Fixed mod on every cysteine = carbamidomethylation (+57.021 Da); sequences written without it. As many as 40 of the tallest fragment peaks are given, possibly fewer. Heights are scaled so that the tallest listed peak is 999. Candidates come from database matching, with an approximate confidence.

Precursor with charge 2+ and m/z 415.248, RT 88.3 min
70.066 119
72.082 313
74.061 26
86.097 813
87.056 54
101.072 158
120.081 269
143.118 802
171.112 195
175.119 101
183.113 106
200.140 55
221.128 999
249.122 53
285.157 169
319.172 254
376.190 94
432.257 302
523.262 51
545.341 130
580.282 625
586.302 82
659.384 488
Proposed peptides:
1. AVNLLGSR (confidence 99%)
Mods: none
Calculated monoisotopic mass: 828.4818 Da
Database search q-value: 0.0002
Source protein: HDOD domain-containing protein (PP_5126, Q88CQ4)
Order not shown by the fragments: A1-V2, G6-S7
Ion assignments: imm V at 72.08, imm L/I at 86.10, imm N at 87.06, a2 at 143.12, b2 at 171.11, y1 at 175.12, b3 at 285.16, y3 at 319.17, y4 at 432.26, y5 at 545.34, y6 at 659.38

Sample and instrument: Source species: Pseudomonas putida KT2440. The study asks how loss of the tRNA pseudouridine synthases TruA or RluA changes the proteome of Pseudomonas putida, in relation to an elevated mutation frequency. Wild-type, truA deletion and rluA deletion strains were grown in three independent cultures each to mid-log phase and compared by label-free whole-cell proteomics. Recorded for this sample: strain: PaW85 (KT2440 isogenic); material: whole cells; genotype: truA deletion; medium: M9 glucose + casamino acids; time: mid-log phase. Proteolytic enzyme: trypsin. The instrument in this experiment was LTQ Orbitrap XL.